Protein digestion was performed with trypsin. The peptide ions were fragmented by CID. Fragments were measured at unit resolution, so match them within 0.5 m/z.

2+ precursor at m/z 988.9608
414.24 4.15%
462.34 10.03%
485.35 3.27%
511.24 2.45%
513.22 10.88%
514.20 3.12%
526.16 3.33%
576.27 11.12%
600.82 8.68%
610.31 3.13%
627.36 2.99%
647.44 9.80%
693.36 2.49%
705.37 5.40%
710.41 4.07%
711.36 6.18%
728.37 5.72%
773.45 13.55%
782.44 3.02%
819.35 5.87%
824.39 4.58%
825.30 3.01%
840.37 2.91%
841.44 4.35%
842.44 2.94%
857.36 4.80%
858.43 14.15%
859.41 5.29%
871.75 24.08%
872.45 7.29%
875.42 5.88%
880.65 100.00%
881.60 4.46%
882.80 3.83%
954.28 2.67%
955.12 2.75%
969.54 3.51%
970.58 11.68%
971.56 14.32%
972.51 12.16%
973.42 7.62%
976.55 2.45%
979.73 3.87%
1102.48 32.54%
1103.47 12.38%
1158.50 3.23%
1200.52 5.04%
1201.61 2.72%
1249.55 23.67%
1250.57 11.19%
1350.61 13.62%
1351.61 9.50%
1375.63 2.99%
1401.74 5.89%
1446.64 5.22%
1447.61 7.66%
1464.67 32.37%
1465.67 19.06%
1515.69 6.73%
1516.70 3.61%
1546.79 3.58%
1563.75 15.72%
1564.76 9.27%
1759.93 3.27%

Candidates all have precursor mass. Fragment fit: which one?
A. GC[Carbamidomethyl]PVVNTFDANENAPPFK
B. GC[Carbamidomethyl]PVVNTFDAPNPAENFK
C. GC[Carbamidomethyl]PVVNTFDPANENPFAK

C = GC[Carbamidomethyl]PVVNTFDPANENPFAK.

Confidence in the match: 0.99
Explained peaks: [(414.24, "b(4)"), (462.34, "y(4)"), (513.22, "b(5)"), (514.20, "b(5)+i"), (576.27, "y(5)"), (610.31, "b(6)-NH3"), (627.36, "b(6)"), (705.37, "y(6)"), (710.41, "b(7)-H2O"), (711.36, "b(7)-NH3"), (728.37, "b(7)"), (773.45, "y(14)-H2O^2"), (782.44, "y(14)^2"), (819.35, "y(7)"), (857.36, "b(8)-H2O"), (858.43, "b(8)-NH3"), (859.41, "b(8)-NH3+i"), (872.45, "y(8)-H2O"), (875.42, "b(8)"), (880.65, "y(16)^2"), (969.54, "y(9)-H2O"), (1102.48, "y(10)"), (1103.47, "y(10)+i"), (1158.50, "b(11)"), (1249.55, "y(11)"), (1250.57, "y(11)+i"), (1350.61, "y(12)"), (1351.61, "y(12)+i"), (1446.64, "y(13)-H2O"), (1447.61, "y(13)-NH3"), (1464.67, "y(13)"), (1465.67, "y(13)+i"), (1515.69, "b(14)"), (1516.70, "b(14)+i"), (1546.79, "y(14)-NH3"), (1563.75, "y(14)"), (1564.76, "y(14)+i"), (1759.93, "y(16)")]